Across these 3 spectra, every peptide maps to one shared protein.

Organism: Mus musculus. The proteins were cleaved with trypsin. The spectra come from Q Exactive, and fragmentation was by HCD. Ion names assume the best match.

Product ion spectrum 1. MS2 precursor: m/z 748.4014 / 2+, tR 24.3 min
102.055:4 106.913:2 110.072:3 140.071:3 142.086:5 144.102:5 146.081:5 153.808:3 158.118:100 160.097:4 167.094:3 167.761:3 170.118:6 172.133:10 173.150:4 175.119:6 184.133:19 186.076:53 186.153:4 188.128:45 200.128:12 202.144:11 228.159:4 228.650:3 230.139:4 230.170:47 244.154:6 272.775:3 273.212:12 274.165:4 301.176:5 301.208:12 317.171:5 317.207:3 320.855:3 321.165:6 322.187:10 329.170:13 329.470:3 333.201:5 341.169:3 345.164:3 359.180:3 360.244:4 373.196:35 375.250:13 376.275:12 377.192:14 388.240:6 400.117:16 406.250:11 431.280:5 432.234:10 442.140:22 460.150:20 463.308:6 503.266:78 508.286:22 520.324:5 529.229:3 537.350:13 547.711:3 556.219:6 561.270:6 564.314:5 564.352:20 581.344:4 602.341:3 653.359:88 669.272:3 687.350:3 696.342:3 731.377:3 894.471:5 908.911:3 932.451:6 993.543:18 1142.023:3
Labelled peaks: 376.275 -> y1, 463.308 -> y2, 564.352 -> y3, 894.471 -> y7, 993.543 -> y8, 301.208 -> b1, 388.240 -> b2, 503.266 -> b3, 602.341 -> b4, 932.451 -> b8, 273.212 -> a1, 360.244 -> a2, 230.170 -> tag ion
Call: [TMT6plex]-ASN[Deamidated]VAGSDTSK[TMT6plex]
Assignment confidence: 0.99

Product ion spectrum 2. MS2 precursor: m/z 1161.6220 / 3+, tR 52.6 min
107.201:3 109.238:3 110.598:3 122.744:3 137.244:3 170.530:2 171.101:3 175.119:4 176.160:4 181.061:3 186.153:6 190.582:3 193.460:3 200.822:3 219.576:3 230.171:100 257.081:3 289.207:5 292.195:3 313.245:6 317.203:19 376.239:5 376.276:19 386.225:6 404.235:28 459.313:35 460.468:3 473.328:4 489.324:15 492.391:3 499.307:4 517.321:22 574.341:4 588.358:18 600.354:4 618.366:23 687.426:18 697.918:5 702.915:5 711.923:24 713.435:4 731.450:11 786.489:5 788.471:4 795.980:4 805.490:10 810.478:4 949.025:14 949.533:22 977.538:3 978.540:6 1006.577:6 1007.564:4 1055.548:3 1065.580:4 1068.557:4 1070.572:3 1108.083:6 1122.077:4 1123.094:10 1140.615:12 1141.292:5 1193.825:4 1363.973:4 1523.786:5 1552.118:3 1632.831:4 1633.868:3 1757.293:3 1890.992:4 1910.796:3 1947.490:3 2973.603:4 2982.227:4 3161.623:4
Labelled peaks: 376.276 -> y1, 1070.572 -> y7, 317.203 -> b1, 404.235 -> b2, 517.321 -> b3, 618.366 -> b4, 731.450 -> b5, 788.471 -> b6, 978.540 -> b7, 1065.580 -> b8, 711.923 -> b9++, 949.025 -> b13++, 977.538 -> b14++, 459.313 -> y2-CH4SO, 588.358 -> y3-CH4SO, 687.426 -> y4-CH4SO, 786.489 -> y5-CH4SO, 1006.577 -> y7-CH4SO, 386.225 -> b2-H2O, 499.307 -> b3-H2O, 600.354 -> b4-H2O, 713.435 -> b5-H2O, 702.915 -> b9-H2O++, 289.207 -> a1, 376.239 -> a2, 489.324 -> a3, 230.171 -> tag ion, 949.533 -> b13++ isotope
Call: [TMT6plex]-SSITLGW[Trp->Kynurenin]SK[TMT6plex]PVYDGGSDVTGYVVEM[Oxidation]K[TMT6plex]
Assignment confidence: 0.90

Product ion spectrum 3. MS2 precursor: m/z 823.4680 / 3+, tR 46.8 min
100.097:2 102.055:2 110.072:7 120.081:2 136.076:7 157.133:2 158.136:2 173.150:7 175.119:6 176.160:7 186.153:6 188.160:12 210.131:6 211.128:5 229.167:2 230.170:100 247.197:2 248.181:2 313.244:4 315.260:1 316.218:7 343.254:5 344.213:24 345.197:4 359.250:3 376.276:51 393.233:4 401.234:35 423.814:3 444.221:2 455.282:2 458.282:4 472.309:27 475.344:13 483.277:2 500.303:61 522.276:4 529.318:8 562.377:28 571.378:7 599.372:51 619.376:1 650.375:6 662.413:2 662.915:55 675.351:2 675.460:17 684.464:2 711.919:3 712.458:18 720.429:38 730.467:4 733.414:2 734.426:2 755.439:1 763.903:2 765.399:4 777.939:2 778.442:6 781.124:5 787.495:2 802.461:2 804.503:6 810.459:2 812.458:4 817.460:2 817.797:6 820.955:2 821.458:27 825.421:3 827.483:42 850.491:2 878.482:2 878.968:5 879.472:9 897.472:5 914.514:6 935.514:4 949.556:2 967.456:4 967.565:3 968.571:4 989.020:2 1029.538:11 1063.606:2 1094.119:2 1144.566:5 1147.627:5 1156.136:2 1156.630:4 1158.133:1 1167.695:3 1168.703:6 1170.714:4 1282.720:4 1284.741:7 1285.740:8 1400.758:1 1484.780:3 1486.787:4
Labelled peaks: 376.276 -> y1, 475.344 -> y2, 562.377 -> y3, 675.460 -> y4, 804.503 -> y5, 967.565 -> y6, 662.915 -> y7++, 720.429 -> y8++, 777.939 -> y9++, 821.458 -> y10++, 878.968 -> y11++, 935.514 -> y12++, 344.213 -> b1, 401.234 -> b2, 500.303 -> b3, 599.372 -> b4, 712.458 -> b5, 827.483 -> b6, 914.514 -> b7, 1029.538 -> b8, 1144.566 -> b9, 897.472 -> b12++, 359.250 -> y1-NH3, 949.556 -> y6-H2O, 711.919 -> y8-NH3++, 812.458 -> y10-H2O++, 483.277 -> b3-NH3, 810.459 -> b6-NH3, 989.020 -> b14-NH3++, 316.218 -> a1, 472.309 -> a3, 571.378 -> a4, 684.464 -> a5, 817.460 -> prec-H2O+++, 817.797 -> prec-NH3+++, 650.375 -> internal K[TMT6plex]YE, 675.351 -> internal SN[Deamidated]DK[TMT6plex], 765.399 -> internal DK[TMT6plex]YE, 102.055 -> imm E, 136.076 -> imm Y, 230.170 -> tag ion, 879.472 -> y11++ isotope, 968.571 -> y6 isotope
Call: [TMT6plex]-NGVVLDSN[Deamidated]DK[TMT6plex]YEISVK[TMT6plex]
Assignment confidence: 0.99

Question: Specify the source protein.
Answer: Titin (Ttn, A2ASS6).